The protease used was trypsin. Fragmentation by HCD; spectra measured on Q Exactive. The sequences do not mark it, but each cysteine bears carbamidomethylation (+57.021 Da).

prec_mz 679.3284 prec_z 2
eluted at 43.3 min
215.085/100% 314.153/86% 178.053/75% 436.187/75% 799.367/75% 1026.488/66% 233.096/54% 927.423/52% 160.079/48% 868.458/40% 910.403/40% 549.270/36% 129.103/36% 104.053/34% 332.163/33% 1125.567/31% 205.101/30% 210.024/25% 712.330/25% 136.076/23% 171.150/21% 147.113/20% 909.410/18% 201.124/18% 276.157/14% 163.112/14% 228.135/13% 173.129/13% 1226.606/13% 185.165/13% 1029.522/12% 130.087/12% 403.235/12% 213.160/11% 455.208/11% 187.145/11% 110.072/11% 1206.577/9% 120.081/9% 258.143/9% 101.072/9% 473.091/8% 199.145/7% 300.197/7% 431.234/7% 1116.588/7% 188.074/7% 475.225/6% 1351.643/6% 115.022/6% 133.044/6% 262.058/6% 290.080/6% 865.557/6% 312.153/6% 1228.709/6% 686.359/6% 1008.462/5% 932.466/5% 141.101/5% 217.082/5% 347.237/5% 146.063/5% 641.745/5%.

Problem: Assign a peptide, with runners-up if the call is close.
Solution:
1. MTVVQSYICEK - very high

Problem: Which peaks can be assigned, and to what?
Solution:
imm(Q) 101.072
imm(M) 104.053
y1-H2O 129.103
y1-NH3 130.087
imm(C(cam)) 133.044
imm(Y) 136.076
y1 147.113
int. VV-CO 171.150
int. TV-CO 173.129
int. VV 199.145
int. TV 201.124
a2 205.101
b2-H2O 215.085
int. VQ 228.135
b2 233.096
y2-H2O 258.143
y2 276.157
int. CE 290.080
b3-H2O 314.153
b3 332.163
a4 403.235
b4 431.234
y3 436.187
y7-H2O 2+ 455.208
y4 549.270
y5 712.330
y6 799.367
y7-H2O 909.410
y7-NH3 910.403
y7 927.423
y8-H2O 1008.462
y8 1026.488
y9 1125.567
y10 1226.606

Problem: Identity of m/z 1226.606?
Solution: It is y10 at m/z 1226.606: the last 10 residues (TVVQSYICEK), charge 1+.

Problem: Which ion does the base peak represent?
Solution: The signal at m/z 215.085 is annotated b2-H2O: the first 2 residues (MT), charge 1+ after loss of water.

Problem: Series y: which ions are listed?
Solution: y1, y2, y3, y4, y5, y6, y7, y8, y9 and y10.

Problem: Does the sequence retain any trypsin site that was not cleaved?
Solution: No, none.